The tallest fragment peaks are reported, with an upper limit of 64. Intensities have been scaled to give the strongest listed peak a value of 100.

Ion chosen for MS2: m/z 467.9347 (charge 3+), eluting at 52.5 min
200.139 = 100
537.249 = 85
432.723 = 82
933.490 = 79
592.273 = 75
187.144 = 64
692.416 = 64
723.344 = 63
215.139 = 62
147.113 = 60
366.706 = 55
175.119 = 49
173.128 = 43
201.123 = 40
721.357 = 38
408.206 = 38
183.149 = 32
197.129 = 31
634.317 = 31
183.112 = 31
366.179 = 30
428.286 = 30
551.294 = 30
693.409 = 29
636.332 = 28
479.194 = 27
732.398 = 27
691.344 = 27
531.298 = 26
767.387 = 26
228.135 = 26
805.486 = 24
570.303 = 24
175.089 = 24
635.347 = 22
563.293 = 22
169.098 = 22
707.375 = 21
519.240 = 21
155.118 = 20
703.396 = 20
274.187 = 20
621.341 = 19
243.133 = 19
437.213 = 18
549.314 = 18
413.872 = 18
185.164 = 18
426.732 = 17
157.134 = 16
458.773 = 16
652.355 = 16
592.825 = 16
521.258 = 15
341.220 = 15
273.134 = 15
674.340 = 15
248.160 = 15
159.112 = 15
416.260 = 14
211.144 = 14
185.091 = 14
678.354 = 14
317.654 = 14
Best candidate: NLLKPISVESSSK
Chance of being right: 99%
Close rivals: n/a
Monoisotopic mass: 1400.7875 Da | Backbone bonds with an ion: 8 of 12 | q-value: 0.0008 | Protein match: Calcyclin-binding protein (Cacybp, A0A8C2MRA1) | Location: 132-144 | Protein's organism: Cricetulus griseus | Order not fixed by the main ion series: N1-L2, P5-I6
Fragment ions: a(2) (200.139) | y(5) (537.249) | y(9) (933.490) | y(7) (723.344) | y(1) (147.113) | y(4) (408.206) | y(6) (636.332) | y(10)^2 (531.298) | b(2) (228.135) | y(5)-18 (519.240) | b(3) (341.220)

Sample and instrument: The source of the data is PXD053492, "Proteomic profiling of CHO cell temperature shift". Species of origin: Cricetulus griseus. Conditions of this sample: strain: CHO-K1 (monoclonal antibody producing); material: cells; medium: SFM-II; treatment: temperature shift to 31 °C. The proteins had been digested by trypsin. How were the spectra acquired? On Orbitrap Eclipse, using HCD.